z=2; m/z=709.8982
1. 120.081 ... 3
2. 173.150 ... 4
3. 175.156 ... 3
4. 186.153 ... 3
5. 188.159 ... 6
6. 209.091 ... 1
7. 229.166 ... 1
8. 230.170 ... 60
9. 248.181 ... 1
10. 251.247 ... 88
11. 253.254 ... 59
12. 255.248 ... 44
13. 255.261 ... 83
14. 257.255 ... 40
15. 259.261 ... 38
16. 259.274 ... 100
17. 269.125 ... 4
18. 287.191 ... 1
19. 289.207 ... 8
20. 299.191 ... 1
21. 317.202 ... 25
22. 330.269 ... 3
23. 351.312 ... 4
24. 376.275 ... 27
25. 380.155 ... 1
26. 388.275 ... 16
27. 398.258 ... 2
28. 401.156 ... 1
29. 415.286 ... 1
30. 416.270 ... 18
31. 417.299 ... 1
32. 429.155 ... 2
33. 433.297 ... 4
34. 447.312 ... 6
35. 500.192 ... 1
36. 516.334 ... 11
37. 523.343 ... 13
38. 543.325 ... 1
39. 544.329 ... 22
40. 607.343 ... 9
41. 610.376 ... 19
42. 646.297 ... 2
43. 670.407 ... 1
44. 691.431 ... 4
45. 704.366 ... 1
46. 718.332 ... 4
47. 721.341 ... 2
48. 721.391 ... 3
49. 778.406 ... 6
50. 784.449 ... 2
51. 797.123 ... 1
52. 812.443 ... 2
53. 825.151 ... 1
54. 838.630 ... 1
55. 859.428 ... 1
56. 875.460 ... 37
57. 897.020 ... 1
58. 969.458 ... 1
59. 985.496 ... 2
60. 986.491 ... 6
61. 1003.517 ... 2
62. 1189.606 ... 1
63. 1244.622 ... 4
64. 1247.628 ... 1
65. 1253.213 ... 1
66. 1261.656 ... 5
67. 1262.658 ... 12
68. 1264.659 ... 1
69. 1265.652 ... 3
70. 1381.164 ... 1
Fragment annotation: {"230.170": "tag ion", "269.125": "PGN internal", "289.207": "a1", "317.202": "b1", "376.275": "y1", "388.275": "a2", "398.258": "b2-H2O", "416.270": "b2", "429.155": "PGNC[Carbamidomethyl] internal", "447.312": "y2", "500.192": "PGNC[Carbamidomethyl]A internal", "516.334": "a3", "544.329": "b3", "607.343": "y3", "704.366": "y4-NH3", "721.391": "y4", "778.406": "y5", "784.449": "a6", "812.443": "b6", "875.460": "y6", "986.491": "y7-NH3", "1003.517": "y7"}
Rank 1: [TMT6plex]-SVQPGNC[Carbamidomethyl]AK[TMT6plex] (firm)
PTMs: a TMT 6/10/11-plex tag on the N-terminus, carbamidomethylation on C7 and a TMT 6/10/11-plex tag on K9; Elemental formula: C54[13C]8H105N15[15N]2O18S; Monoisotopic mass: 1417.7753 Da; Mass error: +4.6 ppm; Matched intensity: 32%; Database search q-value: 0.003; Species: Mytilus galloprovincialis; Cleavage: one end was not made by the enzyme; Residues whose order the peaks leave open: none

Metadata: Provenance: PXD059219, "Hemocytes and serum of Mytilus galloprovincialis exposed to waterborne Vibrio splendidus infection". In terms of species, the sample is from Mytilus galloprovincialis. Recorded for this sample: run type: fraction series; material: hemocytes; tmt mix: 5 control and 5 Vibrio splendidus infected pools; fraction: high pH fraction 5. Digestion was done with trypsin. Spectra were acquired on LTQ Orbitrap Elite.